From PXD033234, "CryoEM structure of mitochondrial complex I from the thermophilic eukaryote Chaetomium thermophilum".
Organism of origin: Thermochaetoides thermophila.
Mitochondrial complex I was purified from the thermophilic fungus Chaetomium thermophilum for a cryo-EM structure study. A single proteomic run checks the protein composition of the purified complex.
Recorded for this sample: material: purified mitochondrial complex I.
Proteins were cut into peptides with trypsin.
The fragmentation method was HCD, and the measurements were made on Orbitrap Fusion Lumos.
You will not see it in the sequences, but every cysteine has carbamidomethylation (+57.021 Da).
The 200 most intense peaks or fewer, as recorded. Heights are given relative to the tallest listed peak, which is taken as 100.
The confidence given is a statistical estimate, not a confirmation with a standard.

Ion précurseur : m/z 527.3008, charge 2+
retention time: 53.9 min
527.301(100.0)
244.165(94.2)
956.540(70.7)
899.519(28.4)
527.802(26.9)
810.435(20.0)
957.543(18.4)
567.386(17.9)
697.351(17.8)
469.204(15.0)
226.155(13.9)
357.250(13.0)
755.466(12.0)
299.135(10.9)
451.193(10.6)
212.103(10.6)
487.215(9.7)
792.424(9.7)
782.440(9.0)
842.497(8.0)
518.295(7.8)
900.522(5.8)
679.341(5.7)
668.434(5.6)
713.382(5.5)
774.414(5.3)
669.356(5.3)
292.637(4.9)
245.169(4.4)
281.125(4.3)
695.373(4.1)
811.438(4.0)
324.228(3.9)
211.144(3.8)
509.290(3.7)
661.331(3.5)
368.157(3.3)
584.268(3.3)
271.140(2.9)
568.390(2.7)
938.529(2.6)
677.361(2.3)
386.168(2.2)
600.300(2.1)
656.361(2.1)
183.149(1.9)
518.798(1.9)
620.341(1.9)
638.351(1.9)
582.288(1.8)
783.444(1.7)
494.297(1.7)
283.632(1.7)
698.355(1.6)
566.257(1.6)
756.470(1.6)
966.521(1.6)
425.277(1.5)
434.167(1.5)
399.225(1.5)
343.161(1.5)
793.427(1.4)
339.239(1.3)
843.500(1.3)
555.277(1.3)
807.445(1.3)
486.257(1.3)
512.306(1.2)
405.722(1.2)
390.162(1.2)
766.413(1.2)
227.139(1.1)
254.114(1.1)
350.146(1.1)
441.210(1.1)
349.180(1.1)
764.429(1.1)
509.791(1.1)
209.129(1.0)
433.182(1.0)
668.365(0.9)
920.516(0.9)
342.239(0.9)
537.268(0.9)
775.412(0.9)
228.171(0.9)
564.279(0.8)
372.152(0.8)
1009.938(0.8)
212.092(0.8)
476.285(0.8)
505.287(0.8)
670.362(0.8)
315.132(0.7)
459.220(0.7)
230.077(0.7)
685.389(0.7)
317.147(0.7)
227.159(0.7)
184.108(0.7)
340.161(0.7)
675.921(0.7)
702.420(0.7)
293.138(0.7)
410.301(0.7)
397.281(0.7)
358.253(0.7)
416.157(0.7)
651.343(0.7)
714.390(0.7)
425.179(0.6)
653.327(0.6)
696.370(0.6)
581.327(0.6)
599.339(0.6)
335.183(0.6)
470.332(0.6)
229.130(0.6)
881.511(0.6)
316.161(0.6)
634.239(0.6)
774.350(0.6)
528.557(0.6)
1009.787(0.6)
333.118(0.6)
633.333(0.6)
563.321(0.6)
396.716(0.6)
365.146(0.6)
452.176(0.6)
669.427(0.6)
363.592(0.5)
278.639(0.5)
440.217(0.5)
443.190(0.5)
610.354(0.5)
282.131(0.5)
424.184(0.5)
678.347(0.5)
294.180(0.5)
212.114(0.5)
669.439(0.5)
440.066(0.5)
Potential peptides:
1. NDLIEKPPK, about even
Marked peaks: 226.155 -> y2-H2O; 227.139 -> y2-NH3; 227.159 -> y2-H2O isotope; 230.077 -> b2; 244.165 -> y2; 245.169 -> y2 isotope; 343.161 -> b3; 396.716 -> b7-H2O++; 405.722 -> b7++; 518.295 -> precursor-H2O++; 518.798 -> precursor-H2O++ isotope; 527.301 -> precursor++; 527.802 -> precursor++ isotope; 581.327 -> y5-NH3; 685.389 -> a6; 695.373 -> b6-H2O; 696.370 -> b6-H2O isotope; 713.382 -> b6; 714.390 -> b6 isotope; 782.440 -> a7; 783.444 -> a7 isotope; 792.424 -> b7-H2O; 793.427 -> b7-H2O isotope; 810.435 -> b7; 811.438 -> b7 isotope